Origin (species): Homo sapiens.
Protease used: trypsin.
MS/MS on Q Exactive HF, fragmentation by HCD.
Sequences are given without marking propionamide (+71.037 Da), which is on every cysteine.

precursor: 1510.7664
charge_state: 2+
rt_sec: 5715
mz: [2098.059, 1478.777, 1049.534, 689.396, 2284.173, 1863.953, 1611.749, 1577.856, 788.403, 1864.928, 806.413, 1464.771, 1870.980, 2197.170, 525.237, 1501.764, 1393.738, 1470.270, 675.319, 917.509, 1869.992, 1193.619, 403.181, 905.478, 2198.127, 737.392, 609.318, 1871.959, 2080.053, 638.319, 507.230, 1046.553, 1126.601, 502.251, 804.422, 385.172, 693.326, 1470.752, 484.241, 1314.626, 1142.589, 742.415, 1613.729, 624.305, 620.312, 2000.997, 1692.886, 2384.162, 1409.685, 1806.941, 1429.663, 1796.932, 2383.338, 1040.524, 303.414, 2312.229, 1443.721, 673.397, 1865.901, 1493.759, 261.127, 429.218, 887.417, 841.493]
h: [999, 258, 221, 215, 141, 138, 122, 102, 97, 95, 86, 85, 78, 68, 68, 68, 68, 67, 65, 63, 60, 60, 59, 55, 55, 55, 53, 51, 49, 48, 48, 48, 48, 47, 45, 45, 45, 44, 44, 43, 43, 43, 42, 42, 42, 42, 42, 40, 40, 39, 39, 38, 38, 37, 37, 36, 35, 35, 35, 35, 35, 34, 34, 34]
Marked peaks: y19 2098.059; precursor-CH4SO^2 1478.777; y19^2 1049.534; y6 689.396; y21 2284.173; y17 1863.953; y14 1577.856; b7-H2O 806.413; y13 1464.771; b4 525.237; precursor-H2O^2 1501.764; y12 1393.738; y8 917.509; y10 1193.619; b8-H2O 905.478; b6 737.392; y19-H2O 2080.053; b5 638.319; b4-H2O 507.230; y9 1046.553; y7 804.422; y21^2 1142.589; b5-H2O 620.312; y18 2000.997; y15 1692.886; y16 1806.941; y19-H2O^2 1040.524; b6-CH4SO 673.397; b2 261.127
Putative IDs:
1) IM(+15.99)YTLVSVPHGNDIASLFELDATTLQR - 90%
Chemical formula: C134H214N34O43S
Precursor error: -4.7 ppm
Bonds covered: 17 of 26
Protein: Inositol 1,4,5-trisphosphate-gated calcium channel ITPR2 (ITPR2, Q14571)
Location: 350-376
Precursor neutral mass: 3019.518 Da
Order taken from the database: I1-M2, Y3-T4, S7-V8, S16-L17, A22-R27